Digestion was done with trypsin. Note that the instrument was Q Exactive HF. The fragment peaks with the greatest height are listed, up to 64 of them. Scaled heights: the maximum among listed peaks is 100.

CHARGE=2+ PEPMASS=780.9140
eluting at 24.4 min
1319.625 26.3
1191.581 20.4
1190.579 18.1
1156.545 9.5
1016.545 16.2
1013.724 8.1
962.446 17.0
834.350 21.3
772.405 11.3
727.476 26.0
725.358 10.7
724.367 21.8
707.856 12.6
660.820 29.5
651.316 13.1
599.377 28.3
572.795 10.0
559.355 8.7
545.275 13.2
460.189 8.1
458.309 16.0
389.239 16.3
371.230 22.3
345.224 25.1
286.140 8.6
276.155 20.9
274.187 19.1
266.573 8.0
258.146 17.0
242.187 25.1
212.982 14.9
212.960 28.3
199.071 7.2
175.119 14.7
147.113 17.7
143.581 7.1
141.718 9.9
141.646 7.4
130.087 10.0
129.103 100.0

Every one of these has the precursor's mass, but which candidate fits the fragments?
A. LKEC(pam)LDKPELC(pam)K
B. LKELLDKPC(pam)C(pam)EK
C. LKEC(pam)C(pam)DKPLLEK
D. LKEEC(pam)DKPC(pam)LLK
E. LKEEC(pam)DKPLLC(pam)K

(C)
b and y ions matched: 9 for A, 8 for B, 15 for C, 8 for D and 7 for E.

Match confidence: probable
Labelled peaks:
m/z 147.113: y1
m/z 276.155: y2
m/z 389.239: y3
m/z 599.377: y5
m/z 727.476: y6
m/z 1016.545: y8
m/z 1190.579: y9
m/z 1319.625: y10
m/z 724.367: y11++
m/z 242.187: b2
m/z 371.230: b3
m/z 545.275: b4
m/z 834.350: b6
m/z 962.446: b7
m/z 707.856: b11++
m/z 129.103: y1-H2O
m/z 130.087: y1-NH3
m/z 258.146: y2-H2O
m/z 651.316: y10-H2O++
m/z 772.405: prec-NH3++
m/z 1191.581: y9 isotope